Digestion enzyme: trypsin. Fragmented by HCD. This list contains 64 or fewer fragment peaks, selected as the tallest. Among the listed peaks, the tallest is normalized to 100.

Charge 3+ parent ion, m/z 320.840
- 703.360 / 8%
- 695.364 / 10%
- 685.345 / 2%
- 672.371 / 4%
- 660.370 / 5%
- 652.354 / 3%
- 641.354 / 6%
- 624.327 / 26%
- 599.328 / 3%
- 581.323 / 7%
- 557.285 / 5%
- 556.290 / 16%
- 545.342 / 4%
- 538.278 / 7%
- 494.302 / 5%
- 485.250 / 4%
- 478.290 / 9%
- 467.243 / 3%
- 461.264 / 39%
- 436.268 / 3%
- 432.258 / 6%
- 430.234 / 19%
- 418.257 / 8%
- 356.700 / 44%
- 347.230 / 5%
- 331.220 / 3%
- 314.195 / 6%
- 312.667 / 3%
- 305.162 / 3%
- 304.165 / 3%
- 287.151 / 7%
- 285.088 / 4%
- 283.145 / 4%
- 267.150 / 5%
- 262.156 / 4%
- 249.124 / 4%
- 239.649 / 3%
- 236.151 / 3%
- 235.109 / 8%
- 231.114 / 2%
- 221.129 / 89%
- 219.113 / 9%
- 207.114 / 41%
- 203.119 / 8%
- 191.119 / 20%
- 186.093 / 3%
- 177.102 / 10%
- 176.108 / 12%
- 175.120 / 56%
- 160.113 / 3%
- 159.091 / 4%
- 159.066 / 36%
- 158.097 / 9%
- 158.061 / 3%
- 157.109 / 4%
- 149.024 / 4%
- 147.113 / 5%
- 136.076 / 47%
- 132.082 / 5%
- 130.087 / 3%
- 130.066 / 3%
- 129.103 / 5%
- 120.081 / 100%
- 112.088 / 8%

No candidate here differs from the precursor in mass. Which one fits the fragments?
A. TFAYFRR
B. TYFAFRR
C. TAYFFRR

It is A, TFAYFRR. Matched ions (b and y): 8 for A, 5 for B and 5 for C.

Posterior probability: 99%
Labelled peaks: 112.088 imm R-NH3; 120.081 imm F; 136.076 imm Y; 157.109 y1-H2O; 175.120 y1; 191.119 FA-CO internal; 207.114 AY-CO internal; 219.113 FA internal; 221.129 a2; 231.114 b2-H2O; 235.109 AY internal; 239.649 y3^2; 249.124 b2; 312.667 y4-NH3^2; 314.195 y2-NH3; 331.220 y2; 356.700 y5^2; 430.234 y6^2; 461.264 y3-NH3; 467.243 YFR internal; 478.290 y3; 538.278 AYFR internal; 624.327 y4-NH3; 641.354 y4; 695.364 y5-NH3